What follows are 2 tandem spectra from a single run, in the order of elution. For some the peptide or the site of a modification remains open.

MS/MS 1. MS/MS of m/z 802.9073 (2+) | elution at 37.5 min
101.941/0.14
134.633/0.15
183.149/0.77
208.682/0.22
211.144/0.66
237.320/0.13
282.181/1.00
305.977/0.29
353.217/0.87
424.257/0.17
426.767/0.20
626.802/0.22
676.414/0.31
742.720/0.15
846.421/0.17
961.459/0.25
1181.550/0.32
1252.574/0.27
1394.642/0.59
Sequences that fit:
1. (+26)-ALAAAGYDVEKNNSR (prob. 40%)
Fragment assignments: {"183.149": "a2", "211.144": "b2", "282.181": "b3", "353.217": "b4", "424.257": "b5", "626.802": "y11^2", "961.459": "y8", "1181.550": "y10", "1252.574": "y11", "1394.642": "y13"}

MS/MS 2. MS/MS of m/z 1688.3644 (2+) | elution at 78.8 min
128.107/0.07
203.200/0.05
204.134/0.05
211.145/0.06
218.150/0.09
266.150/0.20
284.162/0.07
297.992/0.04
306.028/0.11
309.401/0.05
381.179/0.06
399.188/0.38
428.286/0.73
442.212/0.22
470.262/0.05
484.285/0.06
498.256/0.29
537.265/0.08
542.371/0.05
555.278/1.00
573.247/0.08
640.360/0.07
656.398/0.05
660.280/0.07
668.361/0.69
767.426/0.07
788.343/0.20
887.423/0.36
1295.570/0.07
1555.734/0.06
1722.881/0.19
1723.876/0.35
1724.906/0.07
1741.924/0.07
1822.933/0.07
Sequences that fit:
1. (ac)-IQDVGLVPMGGVMSGAVPAAAAQEAVEEDIPIAK (prob. 40%)
Fragment assignments: {"128.107": "a1", "211.145": "int(IP)", "218.150": "y2", "266.150": "b2-H2O", "284.162": "b2", "381.179": "b3-H2O", "399.188": "b3", "428.286": "y4", "442.212": "int(PMGGV)", "470.262": "a4", "498.256": "b4", "537.265": "b5-H2O", "555.278": "b5", "656.398": "y6", "668.361": "b6", "767.426": "b7", "1722.881": "y17", "1723.876": "y17 M+1"}

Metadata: Sample organism: Homo sapiens. The proteins had been digested by trypsin. Acquisition was done on Q Exactive HF.